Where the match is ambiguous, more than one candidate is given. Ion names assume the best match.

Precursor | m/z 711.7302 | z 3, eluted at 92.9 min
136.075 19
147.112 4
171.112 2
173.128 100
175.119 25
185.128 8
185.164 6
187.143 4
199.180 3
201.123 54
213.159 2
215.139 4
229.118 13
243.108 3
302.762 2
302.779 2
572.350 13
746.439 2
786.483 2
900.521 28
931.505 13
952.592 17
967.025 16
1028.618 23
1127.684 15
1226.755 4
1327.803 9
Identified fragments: immonium Y = 136.075 | a2 = 173.128 | y1 = 175.119 | LA internal = 185.128 | TL-CO internal = 187.143 | b2 = 201.123 | TL internal = 215.139 | AGN internal = 243.108 | y6 = 572.350 | y8 = 786.483 | y9 = 900.521 | y18(2+) = 931.505 | y19(2+) = 967.025 | y10 = 1028.618 | y11 = 1127.684 | y12 = 1226.755 | y13 = 1327.803
Candidate sequences:
1. SLAGNAEYTVVKNTLAAIAAR (secure, 99%)
Modified residues: none
Order taken from the database: S1-L2, G4-Y8, T14-L15, A16-A20

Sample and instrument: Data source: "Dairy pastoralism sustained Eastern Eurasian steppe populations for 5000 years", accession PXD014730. Conditions of this sample: organism: Homo sapiens (ancient); material: dental calculus; extract: demineralized, SP3 protein extraction. Protein cleavage by trypsin. Instrument | Q Exactive.